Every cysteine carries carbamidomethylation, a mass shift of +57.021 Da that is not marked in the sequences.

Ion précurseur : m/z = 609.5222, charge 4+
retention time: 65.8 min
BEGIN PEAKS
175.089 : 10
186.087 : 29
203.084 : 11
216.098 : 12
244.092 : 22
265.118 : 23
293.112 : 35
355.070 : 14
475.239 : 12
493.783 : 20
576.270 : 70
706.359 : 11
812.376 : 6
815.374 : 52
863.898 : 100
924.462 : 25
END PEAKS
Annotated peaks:
ion	m/z
y(3)	475.239
y(13)^2	815.374
y(14)^2	863.898
y(14)^3	576.270
b(2)	244.092
a(2)	216.098
Peptide call: NEAGSSYPPYNVEKHGDDHYR (0.60)
Observed mass: 2434.060 Da

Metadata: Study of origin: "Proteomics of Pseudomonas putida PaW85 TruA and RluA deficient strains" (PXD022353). Biological source: Pseudomonas putida KT2440. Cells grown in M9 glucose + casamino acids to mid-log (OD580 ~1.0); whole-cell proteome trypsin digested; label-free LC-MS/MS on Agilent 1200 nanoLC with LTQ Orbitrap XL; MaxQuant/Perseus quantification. The sample: strain: PaW85 (KT2440 isogenic); material: whole cells; genotype: wild type; medium: M9 glucose + casamino acids; time: mid-log phase. The proteins had been digested by trypsin. Instrument | LTQ Orbitrap XL.